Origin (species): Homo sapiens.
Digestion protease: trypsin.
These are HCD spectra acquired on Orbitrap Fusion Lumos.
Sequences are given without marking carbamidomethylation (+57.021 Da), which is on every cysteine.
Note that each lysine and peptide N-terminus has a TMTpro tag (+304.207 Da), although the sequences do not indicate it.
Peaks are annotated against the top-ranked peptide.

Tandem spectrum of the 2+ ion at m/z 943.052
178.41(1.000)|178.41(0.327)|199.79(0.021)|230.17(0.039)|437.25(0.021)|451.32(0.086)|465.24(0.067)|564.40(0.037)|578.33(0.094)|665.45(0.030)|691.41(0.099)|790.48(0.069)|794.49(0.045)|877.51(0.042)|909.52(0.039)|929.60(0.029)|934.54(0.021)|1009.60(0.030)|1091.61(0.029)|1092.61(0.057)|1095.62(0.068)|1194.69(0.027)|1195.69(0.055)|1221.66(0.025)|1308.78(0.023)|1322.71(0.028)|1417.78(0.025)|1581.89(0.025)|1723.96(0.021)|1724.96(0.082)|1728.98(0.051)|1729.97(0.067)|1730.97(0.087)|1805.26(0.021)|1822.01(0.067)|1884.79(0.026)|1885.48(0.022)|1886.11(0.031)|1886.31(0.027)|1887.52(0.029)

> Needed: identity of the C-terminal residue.
Residue: lysine (K).

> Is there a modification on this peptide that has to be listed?
The answer is no.

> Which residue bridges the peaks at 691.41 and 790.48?
With a residue mass of 99.07, valine (V) matches the gap of 99.07.

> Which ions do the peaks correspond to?
437.25	a1
451.32	y1
465.24	b1
564.40	y2
578.33	b2
665.45	y3
691.41	b3
790.48	b4
794.49	y4
877.51	b5
909.52	y5
934.54	parent-NH3²⁺
1091.61	b7
1095.62	y7
1194.69	y8

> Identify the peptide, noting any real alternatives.
CLIVSVDETIK [confident, 99%]

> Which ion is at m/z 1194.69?
At m/z 1194.69 the ion is y8, which denotes the last 8 residues (VSVDETIK), charge 1+.